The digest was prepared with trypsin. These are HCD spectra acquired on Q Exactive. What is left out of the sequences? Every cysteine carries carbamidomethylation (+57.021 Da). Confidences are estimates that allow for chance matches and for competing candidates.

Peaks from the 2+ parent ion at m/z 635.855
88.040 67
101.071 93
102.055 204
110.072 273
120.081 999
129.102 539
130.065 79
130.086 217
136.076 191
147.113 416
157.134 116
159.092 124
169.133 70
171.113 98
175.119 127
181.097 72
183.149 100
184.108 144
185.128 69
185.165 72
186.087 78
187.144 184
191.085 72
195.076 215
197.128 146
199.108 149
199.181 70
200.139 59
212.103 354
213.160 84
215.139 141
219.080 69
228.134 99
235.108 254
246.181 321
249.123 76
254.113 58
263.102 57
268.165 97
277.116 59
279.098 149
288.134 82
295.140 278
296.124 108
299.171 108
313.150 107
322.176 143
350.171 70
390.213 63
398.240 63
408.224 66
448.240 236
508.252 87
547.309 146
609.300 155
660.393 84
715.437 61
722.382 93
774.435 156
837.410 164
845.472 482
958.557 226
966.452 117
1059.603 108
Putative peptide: NPTIANLVSDVK, probability 99%
Mods: none
Monoisotopic mass: 1269.6929 Da
Organism: Methanothermobacter thermautotrophicus
Order not fixed by the main ion series: N1-P2, S9-D10
Identified fragments:
88.040 imm. D
129.102 y1-H2O
130.086 y1-NH3
147.113 y1
184.108 a2
195.076 b2-NH3
212.103 b2
246.181 y2
295.140 b3-H2O
296.124 b3-NH3
299.171 internal IAN
313.150 b3
398.240 internal ANLV
408.224 b4-H2O
448.240 y4
547.309 y5
660.393 y6
774.435 y7
845.472 y8
958.557 y9
1059.603 y10